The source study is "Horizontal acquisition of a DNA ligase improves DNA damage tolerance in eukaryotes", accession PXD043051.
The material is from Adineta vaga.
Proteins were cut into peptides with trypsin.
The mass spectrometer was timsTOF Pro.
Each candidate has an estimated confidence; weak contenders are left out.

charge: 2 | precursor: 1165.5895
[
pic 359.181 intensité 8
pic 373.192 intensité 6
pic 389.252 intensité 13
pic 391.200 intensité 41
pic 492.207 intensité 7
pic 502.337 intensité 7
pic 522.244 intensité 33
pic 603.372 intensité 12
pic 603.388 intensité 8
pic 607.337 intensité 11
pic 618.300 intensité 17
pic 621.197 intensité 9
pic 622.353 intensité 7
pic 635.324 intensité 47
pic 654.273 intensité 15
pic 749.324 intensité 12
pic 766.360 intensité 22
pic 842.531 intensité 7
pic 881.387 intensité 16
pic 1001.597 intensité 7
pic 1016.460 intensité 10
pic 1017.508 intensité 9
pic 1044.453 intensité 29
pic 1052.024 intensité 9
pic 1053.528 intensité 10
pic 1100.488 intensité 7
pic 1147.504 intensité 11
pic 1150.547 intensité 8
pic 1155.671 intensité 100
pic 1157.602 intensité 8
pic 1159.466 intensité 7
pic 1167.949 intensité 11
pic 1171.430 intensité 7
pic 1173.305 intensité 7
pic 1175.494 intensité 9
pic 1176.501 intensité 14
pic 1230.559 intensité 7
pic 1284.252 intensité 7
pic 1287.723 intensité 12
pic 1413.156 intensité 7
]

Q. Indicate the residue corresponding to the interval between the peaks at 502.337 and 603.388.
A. Observed 101.051, residue mass 101.048, matched to threonine (T).

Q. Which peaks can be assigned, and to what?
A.
373.192,b3-H2O
389.252,y3
391.200,b3
502.337,y4
522.244,b4
603.388,y5
618.300,b5-NH3
635.324,b5
766.360,b6
881.387,b7
1001.597,y9
1016.460,a8
1044.453,b8
1052.024,y18++
1147.504,a9
1155.671,y11
1175.494,b9

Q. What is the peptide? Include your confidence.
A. NLYMIMDYMPGGDLITLLTR
Chance of being right: 0.99

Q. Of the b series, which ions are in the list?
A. b3, b4, b5, b6, b7, b8 and b9.

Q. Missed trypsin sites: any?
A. Missed cleavages: none.